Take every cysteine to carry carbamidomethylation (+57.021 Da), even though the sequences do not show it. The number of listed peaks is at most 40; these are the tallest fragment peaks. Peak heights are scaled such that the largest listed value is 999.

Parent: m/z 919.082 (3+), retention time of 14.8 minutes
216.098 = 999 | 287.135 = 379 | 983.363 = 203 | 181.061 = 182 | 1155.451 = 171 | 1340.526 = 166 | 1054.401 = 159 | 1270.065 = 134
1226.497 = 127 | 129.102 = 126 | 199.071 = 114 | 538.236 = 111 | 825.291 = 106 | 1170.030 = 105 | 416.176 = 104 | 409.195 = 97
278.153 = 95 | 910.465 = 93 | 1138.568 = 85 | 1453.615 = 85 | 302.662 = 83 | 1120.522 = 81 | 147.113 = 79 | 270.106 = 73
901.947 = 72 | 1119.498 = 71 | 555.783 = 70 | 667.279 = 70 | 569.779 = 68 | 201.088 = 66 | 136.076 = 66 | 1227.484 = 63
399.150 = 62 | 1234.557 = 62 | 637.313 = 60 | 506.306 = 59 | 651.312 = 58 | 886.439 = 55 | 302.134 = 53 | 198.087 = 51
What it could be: none found
Observed mass: 2754.224 Da

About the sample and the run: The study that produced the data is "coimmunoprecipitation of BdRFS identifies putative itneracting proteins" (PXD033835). Sample: Brachypodium distachyon. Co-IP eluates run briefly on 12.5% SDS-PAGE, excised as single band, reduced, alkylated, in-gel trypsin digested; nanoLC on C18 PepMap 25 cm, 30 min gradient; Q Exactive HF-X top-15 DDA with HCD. Experimental condition: material: leaf; health: healthy; extract: co-immunoprecipitation eluate, in-gel trypsin digest. Proteolytic enzyme: trypsin. The method of fragmentation was HCD.